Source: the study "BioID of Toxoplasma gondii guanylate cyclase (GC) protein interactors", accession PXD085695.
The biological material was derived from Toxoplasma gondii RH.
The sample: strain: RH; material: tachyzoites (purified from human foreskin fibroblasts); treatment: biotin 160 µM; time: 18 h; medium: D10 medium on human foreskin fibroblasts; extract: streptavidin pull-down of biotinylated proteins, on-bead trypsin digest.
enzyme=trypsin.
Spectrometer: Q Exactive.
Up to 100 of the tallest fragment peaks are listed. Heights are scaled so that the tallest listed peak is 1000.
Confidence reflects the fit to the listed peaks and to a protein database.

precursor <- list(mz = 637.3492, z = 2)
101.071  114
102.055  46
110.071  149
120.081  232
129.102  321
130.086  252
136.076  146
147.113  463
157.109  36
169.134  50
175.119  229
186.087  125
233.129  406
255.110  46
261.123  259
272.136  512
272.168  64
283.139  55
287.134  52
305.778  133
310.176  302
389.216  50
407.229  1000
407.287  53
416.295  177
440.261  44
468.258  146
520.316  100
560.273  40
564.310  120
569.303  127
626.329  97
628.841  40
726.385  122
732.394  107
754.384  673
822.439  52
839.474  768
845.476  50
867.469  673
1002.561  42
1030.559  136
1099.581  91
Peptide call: RDPVTGQLPYK
Assignment confidence: 0.99
Mods: none
Elemental formula: C57H92N16O17
Share of listed intensity explained: 80%
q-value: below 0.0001
Species: Toxoplasma gondii
Observed mass: 1272.684 Da
Residues the ladder does not order: R1-D2, P3-V4
Explained peaks: 147.11 [y1 +K], 310.18 [y2 +Y], 407.23 [y3 +P], 520.32 [y4 +L], 1002.56 [y9], 272.14 [b2 +RD], 468.26 [b4 +PV], 569.30 [b5 +T], 626.33 [b6 +G], 754.38 [b7 +Q], 867.47 [b8 +L], 129.10 [y1-H2O], 130.09 [y1-NH3], 389.22 [y3-H2O], 1099.58 [y10-H2O], 255.11 [b2-NH3], 440.26 [a4], 726.39 [a7], 839.47 [a8], 628.84 [precursor-NH3²⁺], 186.09 [internal GQ], 233.13 [internal PY-CO], 261.12 [internal PY], 287.13 [internal TGQ], 101.07 [imm Q], 136.08 [imm Y]